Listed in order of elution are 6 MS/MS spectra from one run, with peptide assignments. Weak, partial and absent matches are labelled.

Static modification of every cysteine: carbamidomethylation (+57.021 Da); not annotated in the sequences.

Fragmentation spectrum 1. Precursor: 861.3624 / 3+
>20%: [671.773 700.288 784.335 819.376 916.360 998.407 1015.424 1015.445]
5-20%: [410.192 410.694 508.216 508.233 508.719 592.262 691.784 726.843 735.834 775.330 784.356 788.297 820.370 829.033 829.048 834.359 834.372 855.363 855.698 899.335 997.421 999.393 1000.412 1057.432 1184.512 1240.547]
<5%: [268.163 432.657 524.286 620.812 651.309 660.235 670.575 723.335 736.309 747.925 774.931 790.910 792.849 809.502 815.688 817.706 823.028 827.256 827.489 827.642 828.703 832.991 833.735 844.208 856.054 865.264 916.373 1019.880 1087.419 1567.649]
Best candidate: QENCGAQQVPAGPGTST[Phospho]PPSS[Phospho]PVR (tentative, 45%) or QENCGAQQVPAGPGTS[Phospho]TPPSS[Phospho]PVR (doubtful, 25%) or QENCGAQQVPAGPGTST[Phospho]PPS[Phospho]SPVR (doubtful, 10%) or QENCGAQQVPAGPGTS[Phospho]TPPS[Phospho]SPVR (doubtful, 5%)
Too few site-determining ions to place the modification firmly.
Source protein: tRNA-dihydrouridine(47) synthase [NAD(P)(+)]-like (DUS3L, Q96G46); Residues: 257-280
Ion assignments (best match): 410.192 = y7²⁺, 651.309 = y13-H3PO4²⁺, 660.235 = b6, 671.773 = y12²⁺, 691.784 = y13-NH3²⁺, 700.288 = y13²⁺, 775.330 = y15-H2O²⁺, 784.335 = y15²⁺, 788.297 = b7, 819.376 = y7, 828.703 = precursor-H3PO4³⁺, 829.033 = precursor-H3PO4³⁺+i, 855.363 = precursor-H2O³⁺, 855.698 = precursor-NH3³⁺, 899.335 = b8-NH3, 916.360 = b8, 997.421 = b9-H2O, 998.407 = b9-NH3, 1015.424 = b9, 1087.419 = y9, 1240.547 = b12, 1567.649 = y15

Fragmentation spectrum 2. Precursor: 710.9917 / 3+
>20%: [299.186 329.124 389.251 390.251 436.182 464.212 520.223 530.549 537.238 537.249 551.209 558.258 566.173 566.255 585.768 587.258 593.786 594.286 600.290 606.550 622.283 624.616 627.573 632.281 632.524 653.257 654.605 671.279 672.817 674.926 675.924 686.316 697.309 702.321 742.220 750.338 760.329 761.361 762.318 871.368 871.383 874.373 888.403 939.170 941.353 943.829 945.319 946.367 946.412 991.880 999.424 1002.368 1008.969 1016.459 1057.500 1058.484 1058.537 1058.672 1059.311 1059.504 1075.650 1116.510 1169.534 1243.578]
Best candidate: RPFDGEDGALGQQQY[Phospho]LTR (confident, 99%)
Chemical formula: C88H136N27O33P; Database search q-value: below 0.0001; Source protein: Chromodomain-helicase-DNA-binding protein 9 (CHD9, Q3L8U1); Residues: 2368-2385
Ion assignments: 389.251 = y3, 436.182 = y6-NH3²⁺, 537.238 = y8²⁺, 558.258 = b11²⁺, 593.786 = y9²⁺, 622.283 = b12²⁺, 632.281 = y4, 686.316 = b13²⁺, 702.321 = b6, 750.338 = b14²⁺, 760.329 = y5, 871.368 = y6-NH3, 874.373 = b8, 888.403 = y6, 999.424 = y7-NH3, 1016.459 = y7, 1058.484 = b10, 1169.534 = y9-NH3, 1243.578 = b12

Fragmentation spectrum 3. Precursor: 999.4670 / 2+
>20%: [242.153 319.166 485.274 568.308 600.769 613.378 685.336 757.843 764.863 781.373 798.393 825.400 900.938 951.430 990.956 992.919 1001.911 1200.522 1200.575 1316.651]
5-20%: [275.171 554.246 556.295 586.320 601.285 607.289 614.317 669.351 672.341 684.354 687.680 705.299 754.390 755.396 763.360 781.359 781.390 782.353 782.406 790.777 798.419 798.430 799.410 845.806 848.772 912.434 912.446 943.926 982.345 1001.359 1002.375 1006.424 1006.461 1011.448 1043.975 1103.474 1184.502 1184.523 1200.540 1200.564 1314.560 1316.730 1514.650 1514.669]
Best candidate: LQELEANPPSDVY[Phospho]LSSR (fairly confident, 90%)
Chemical formula: C83H133N22O33P; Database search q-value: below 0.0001; Source protein: Lysine-specific histone demethylase 1A (KDM1A, O60341); Residues: 508-524
Ion assignments: 242.153 = b2, 600.769 = y10²⁺, 684.354 = b6, 705.299 = y5, 757.843 = y13²⁺, 781.373 = b7-NH3, 798.393 = b7, 990.956 = precursor-NH3²⁺, 1006.424 = y8, 1103.474 = y9, 1200.522 = y10, 1314.560 = y11, 1514.650 = y13

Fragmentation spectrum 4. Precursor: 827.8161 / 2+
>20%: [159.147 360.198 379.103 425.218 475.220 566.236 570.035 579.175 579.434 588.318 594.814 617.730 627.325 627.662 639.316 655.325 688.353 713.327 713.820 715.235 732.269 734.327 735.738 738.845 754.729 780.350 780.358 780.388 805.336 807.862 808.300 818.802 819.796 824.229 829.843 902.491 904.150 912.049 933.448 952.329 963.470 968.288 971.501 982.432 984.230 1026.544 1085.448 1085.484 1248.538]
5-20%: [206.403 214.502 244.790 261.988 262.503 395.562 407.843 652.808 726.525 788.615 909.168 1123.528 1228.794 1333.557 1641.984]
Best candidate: YY[Phospho]YSDNFFDGQR (leaning, 70%) or Y[Phospho]YYSDNFFDGQR (doubtful, 15%) or anything else (doubtful, 15%)
Too few site-determining ions to place the modification firmly.
Source protein: Protein salvador homolog 1 (SAV1, Q9H4B6); Residues: 133-144
Ion assignments (best match): 360.198 = y3, 379.103 = a2, 475.220 = y4, 818.802 = precursor-H2O²⁺, 1085.448 = y9, 1248.538 = y10

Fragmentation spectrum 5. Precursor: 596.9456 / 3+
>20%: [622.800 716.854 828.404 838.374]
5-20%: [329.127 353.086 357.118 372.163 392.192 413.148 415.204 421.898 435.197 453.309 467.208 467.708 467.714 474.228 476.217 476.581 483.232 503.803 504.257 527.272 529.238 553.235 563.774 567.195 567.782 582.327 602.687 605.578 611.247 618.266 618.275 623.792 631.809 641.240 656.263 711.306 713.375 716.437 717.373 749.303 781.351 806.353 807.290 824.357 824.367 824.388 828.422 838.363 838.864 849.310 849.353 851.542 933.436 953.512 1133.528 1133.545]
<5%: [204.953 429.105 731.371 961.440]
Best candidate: LY[Phospho]GLEPAHPLLY[Phospho]SR (confident, 98%)
Chemical formula: C77H119N19O26P2; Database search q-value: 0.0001; Source protein: Probable fibrosin-1 (FBRS, Q9HAH7); Residues: 395-408
Ion assignments: 329.127 = a2, 357.118 = b2, 435.197 = int. EPAH, 474.228 = y7-H2O²⁺, 483.232 = y7²⁺, 618.266 = y4, 622.800 = y10-H2O²⁺, 631.809 = y10²⁺, 656.263 = b5, 716.854 = y12²⁺, 806.353 = b7-H2O, 824.357 = b7, 828.404 = y6, 838.363 = y13²⁺, 838.864 = y13²⁺+i, 1133.545 = y9

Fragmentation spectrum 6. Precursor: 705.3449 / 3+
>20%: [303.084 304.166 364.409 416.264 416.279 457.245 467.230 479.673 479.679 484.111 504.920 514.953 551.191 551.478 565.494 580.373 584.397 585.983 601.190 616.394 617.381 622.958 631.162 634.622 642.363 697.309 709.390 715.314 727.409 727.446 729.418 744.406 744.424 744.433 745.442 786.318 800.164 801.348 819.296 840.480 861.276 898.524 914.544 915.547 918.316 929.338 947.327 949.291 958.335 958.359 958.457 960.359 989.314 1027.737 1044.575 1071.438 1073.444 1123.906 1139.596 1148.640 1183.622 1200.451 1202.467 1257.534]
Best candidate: VLDEEEY[Phospho]IEGLQTVIQR (fairly confident, 90%)
Chemical formula: C89H145N22O35P; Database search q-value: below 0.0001; Source protein: Splicing factor ESS-2 homolog (ESS2, Q96DF8); Residues: 37-53
Ion assignments: 416.264 = y3, 634.622 = y15³⁺, 697.309 = b6-H2O, 715.314 = b6, 727.409 = y6-NH3, 744.433 = y6, 840.480 = y7-NH3, 914.544 = y8, 915.547 = y8+i, 958.335 = b7, 1071.438 = b8, 1200.451 = b9

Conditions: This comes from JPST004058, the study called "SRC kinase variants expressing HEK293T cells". In terms of species, the sample is from Homo sapiens. The protease used was trypsin.